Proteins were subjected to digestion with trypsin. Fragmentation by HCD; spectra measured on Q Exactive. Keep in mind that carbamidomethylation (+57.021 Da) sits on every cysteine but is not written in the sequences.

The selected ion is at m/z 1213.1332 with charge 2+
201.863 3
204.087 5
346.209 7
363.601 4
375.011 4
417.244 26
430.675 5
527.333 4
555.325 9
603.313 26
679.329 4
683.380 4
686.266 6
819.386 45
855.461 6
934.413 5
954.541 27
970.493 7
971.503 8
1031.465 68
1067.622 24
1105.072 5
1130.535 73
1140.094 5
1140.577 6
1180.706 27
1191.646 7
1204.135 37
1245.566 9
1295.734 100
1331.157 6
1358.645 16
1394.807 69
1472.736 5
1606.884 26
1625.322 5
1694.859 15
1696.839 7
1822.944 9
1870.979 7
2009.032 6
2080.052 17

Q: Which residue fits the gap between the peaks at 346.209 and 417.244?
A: The gap comes to 71.035. The residue that fits is alanine (A), residue mass 71.037.

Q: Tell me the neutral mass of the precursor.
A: 2424.252 Da, i.e. (m/z − 1.00728) × 2.

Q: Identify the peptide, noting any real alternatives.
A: RLVGQ(deam)GATAVLLDVPDSEGEAQAK
Chance of being right: 95%

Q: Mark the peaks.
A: {"y(3)": 346.209, "y(4)": 417.244, "a(5)": 527.333, "b(5)": 555.325, "y(6)": 603.313, "b(7)": 683.380, "y(8)": 819.386, "b(9)": 855.461, "y(9)": 934.413, "b(10)": 954.541, "y(10)": 1031.465, "b(11)": 1067.622, "y(11)": 1130.535, "b(23)^2+": 1140.094, "b(12)": 1180.706, "p-H2O^2+": 1204.135, "y(12)": 1245.566, "b(13)": 1295.734, "y(13)": 1358.645, "b(14)": 1394.807, "b(16)": 1606.884, "b(18)": 1822.944, "b(20)": 2009.032, "b(21)": 2080.052}

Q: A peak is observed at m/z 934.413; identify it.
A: m/z 934.413 is identified as y(9), representing the last 9 residues (DSEGEAQAK), charge 1+.